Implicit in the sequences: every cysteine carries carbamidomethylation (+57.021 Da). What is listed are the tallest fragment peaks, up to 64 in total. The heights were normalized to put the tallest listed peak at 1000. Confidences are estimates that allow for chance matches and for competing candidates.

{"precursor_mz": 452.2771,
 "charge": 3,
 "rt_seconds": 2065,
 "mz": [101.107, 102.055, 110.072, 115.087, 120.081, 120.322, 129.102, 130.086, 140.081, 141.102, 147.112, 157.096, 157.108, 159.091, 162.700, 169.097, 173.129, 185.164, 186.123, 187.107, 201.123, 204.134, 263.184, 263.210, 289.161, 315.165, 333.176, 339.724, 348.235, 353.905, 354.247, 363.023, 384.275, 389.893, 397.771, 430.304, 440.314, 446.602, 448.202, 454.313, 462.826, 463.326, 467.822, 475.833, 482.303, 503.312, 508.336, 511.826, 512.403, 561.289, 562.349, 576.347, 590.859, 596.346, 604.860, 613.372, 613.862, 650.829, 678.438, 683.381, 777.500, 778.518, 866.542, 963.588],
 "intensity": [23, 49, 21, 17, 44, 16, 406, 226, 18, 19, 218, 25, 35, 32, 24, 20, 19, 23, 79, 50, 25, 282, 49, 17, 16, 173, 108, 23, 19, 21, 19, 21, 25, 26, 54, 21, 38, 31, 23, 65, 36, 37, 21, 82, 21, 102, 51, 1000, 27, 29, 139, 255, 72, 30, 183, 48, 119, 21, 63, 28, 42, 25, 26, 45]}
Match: RLVRIGVLDEGK
Probability correct: 99%
Could also be: n/a
Elemental formula: C59H107N19O17 | Calculated mass: 1353.8092 Da | Mass error: +0.2 ppm | Cleavages seen: 7 of 11 | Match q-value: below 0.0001 | Protein match: Small ribosomal subunit protein uS4 (RPS9, P46781) | Residues: 80-91 | Measured neutral mass: 1353.809 Da
Fragment matches: 101.107: K immonium; 102.055: E immonium; 129.102: y(1)-H2O; 130.086: y(1)-NH3; 147.112: y(1); 157.096: GV internal; 186.123: y(2)-H2O; 187.107: y(2)-NH3; 204.134: y(2); 263.184: b(4)++; 315.165: y(3)-H2O; 333.176: y(3); 339.724: b(6)-NH3++; 348.235: b(6)++; 397.771: b(7)++; 446.602: precursor-NH3+++; 448.202: y(4); 454.313: b(8)++; 503.312: b(9)-NH3++; 508.336: b(4)-NH3; 511.826: b(9)++; 561.289: y(5); 576.347: b(10)++; 590.859: y(11)-H2O++; 596.346: b(11)-NH3++; 604.860: b(11)++; 678.438: b(6)-NH3; 777.500: b(7)-NH3

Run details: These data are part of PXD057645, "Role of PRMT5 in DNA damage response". organism=Homo sapiens. The sample: treatment: untreated. Protein digestion was performed with trypsin. The fragmentation method was HCD, and the measurements were made on Orbitrap Exploris 240.